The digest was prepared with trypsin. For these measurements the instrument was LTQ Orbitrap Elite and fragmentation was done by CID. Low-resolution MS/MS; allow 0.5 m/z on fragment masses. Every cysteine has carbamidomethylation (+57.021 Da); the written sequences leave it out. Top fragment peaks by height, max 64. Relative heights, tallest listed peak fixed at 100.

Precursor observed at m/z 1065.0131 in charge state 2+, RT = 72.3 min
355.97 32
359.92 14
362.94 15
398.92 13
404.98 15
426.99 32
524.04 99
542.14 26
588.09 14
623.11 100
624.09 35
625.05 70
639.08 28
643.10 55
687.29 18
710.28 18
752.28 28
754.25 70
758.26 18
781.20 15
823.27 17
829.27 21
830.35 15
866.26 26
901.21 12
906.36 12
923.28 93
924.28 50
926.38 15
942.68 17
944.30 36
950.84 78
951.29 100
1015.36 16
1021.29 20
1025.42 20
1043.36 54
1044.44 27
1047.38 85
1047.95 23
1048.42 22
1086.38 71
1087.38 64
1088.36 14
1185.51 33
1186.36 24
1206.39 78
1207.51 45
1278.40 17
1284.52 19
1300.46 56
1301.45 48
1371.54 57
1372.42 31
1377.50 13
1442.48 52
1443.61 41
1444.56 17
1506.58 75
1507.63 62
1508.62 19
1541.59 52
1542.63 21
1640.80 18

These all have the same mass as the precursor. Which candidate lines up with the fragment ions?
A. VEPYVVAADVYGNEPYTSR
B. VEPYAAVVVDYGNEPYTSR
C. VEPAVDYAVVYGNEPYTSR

Best fit: A
b and y ions that find a matching peak: 23 for A, 15 for B and 16 for C.

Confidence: firm, 99%
Fragment ions:
mz,ion
362.94,y3
588.09,b5
623.11,y5
624.09,y5 13C
687.29,b6
752.28,y6
758.26,b7
829.27,b8
866.26,y7
906.36,y8-17
923.28,y8
924.28,y8 13C
926.38,b9-18
944.30,b9
951.29,y17(2+)
1025.42,b10-18
1043.36,b10
1044.44,b10 13C
1086.38,y9
1185.51,y10
1186.36,y10 13C
1206.39,b11
1207.51,b11 13C
1300.46,y11
1301.45,y11 13C
1371.54,y12
1372.42,y12 13C
1377.50,b13
1442.48,y13
1443.61,y13 13C
1506.58,b14
1507.63,b14 13C
1541.59,y14
1542.63,y14 13C
1640.80,y15